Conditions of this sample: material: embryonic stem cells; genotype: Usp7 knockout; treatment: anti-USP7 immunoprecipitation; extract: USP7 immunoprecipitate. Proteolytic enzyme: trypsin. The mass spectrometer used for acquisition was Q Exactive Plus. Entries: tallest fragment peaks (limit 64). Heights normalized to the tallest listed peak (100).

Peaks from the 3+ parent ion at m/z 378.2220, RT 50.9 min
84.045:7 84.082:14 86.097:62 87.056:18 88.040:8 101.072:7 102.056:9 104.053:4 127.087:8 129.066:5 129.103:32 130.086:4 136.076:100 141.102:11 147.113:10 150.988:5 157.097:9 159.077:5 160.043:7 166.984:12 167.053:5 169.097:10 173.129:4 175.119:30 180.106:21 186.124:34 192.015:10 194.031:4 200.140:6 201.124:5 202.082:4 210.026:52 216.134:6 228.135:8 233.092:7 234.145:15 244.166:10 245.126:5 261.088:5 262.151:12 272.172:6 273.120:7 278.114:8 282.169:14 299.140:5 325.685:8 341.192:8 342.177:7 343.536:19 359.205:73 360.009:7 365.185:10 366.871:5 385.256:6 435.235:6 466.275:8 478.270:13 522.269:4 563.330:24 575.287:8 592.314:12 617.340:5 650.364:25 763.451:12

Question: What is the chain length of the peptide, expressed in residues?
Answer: 10 residues in total.

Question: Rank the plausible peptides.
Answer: NVGVISPYRK - near certain

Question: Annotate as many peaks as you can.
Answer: y1+ at 147.113, y3+ at 466.275, y4+ at 563.330, y4++ at 282.169, y5+ at 650.364, y5++ at 325.685, y6+ at 763.451, y1-H2O+ at 129.103, y1-NH3+ at 130.086, a1+ at 87.056, a2+ at 186.124, K-NH3 immonium at 84.082, L/I immonium at 86.097, Y immonium at 136.076

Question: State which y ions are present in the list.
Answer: y1, y3, y4, y5 and y6.

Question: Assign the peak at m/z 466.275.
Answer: The peak at m/z 466.275 is y3+: the last 3 residues (YRK), charge 1+.

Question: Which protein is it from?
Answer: Putative helicase MOV-10 (Mov10, P23249), residues 827 to 836.